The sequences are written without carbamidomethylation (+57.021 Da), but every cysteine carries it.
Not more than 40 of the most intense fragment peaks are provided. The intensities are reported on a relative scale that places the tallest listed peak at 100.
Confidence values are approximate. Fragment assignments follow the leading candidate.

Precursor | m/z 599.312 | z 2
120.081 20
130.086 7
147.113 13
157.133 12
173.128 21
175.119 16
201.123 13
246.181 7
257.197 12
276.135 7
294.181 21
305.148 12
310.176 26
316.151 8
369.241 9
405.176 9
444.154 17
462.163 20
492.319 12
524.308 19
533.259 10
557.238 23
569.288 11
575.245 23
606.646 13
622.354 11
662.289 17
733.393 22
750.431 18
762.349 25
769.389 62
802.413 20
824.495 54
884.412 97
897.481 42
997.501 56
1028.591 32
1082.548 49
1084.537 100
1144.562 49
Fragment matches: 1084.537 (y9), 884.412 (y7), 769.389 (y6), 997.501 (y8), 310.176 (y2), 173.128 (a2), 462.163 (int. DMNT), 524.308 (y4), 147.113 (y1), 201.123 (b2), 316.151 (int. SID), 130.086 (y1-NH3)
Proposed peptides:
  LSIDMNTIYK, high
Modifications: none
Monoisotopic mass: 1196.6111 Da
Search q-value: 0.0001
Residues whose order the peaks leave open: M5-N6, T7-I8

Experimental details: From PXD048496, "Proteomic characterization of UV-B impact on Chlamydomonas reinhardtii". Organism: Chlamydomonas reinhardtii. Experimental condition: material: cells, membrane-enriched pellet; treatment: control (UV-B blocked); time: 16 h; medium: High Salt Medium. Proteins were digested with trypsin. Instrument used: Q Exactive HF.